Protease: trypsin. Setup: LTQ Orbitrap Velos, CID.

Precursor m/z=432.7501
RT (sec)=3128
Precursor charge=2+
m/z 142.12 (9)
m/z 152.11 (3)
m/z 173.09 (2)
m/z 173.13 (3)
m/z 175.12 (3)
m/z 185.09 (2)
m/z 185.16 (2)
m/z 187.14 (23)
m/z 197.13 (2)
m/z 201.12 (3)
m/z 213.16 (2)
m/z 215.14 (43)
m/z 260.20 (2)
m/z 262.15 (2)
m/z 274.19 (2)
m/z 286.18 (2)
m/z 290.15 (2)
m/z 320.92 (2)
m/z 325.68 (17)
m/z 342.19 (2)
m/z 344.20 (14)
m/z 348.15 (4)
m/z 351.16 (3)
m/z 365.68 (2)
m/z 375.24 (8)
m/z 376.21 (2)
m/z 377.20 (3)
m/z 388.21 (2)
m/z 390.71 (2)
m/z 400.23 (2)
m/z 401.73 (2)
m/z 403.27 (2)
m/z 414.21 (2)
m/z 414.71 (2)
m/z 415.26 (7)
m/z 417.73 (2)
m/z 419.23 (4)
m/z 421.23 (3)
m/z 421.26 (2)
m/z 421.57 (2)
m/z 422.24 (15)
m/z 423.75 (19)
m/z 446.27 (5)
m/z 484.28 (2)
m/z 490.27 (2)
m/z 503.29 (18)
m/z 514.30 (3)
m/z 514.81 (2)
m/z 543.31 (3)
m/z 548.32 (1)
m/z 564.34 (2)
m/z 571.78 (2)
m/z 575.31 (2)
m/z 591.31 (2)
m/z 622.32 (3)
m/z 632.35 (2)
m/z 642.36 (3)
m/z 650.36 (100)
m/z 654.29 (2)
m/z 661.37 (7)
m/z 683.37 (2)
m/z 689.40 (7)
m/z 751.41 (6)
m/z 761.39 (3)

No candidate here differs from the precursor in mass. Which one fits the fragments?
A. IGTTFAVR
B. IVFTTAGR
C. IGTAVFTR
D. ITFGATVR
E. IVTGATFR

(D)
b and y ions with a match: 5 for A, 4 for B, 3 for C, 13 for D and 5 for E.

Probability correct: 0.99
Peak labels: int AT 173.09 | int TV-CO 173.13 | y1 175.12 | a2 187.14 | b2-H2O 197.13 | int TV 201.12 | b2 215.14 | y2 274.19 | y6(2+) 325.68 | b3-H2O 344.20 | y3 375.24 | y7(2+) 376.21 | b4 419.23 | prec-H2O(2+) 423.75 | y4 446.27 | b5 490.27 | y5 503.29 | b6 591.31 | y6-H2O 632.35 | y6 650.36 | y7 751.41